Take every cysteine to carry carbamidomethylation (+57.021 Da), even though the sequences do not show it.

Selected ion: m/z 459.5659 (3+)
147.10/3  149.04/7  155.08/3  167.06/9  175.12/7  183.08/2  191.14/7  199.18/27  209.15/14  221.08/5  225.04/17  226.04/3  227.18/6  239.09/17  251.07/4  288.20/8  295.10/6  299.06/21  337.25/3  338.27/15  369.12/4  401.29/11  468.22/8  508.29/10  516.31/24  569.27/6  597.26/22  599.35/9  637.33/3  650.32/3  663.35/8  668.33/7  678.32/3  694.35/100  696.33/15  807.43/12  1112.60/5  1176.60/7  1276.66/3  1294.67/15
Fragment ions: 516.31 (y4) | 597.26 (b5-H2O) | 696.33 (b6-H2O) | 401.29 (y3) | 599.35 (y5-CH4SO) | 468.22 (b4-H2O) | 288.20 (y2) | 663.35 (y5) | 175.12 (y1) | 1176.60 (y9) | 1112.60 (y9-CH4SO) | 183.08 (b2-H2O)
Peptide: EAEREVM[Oxidation]DLLR
Chance of being right: 99%
Share of listed intensity explained: 28% | From protein: Laminin subunit gamma-1 (LAMC1, P11047)

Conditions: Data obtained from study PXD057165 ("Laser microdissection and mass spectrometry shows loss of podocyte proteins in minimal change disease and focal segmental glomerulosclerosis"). The origin of the sample is Homo sapiens. Experimental condition: material: kidney glomeruli (laser-microdissected, FFPE biopsy); clinical group: membranous nephropathy. enzyme=trypsin. The peptides were measured on Q Exactive.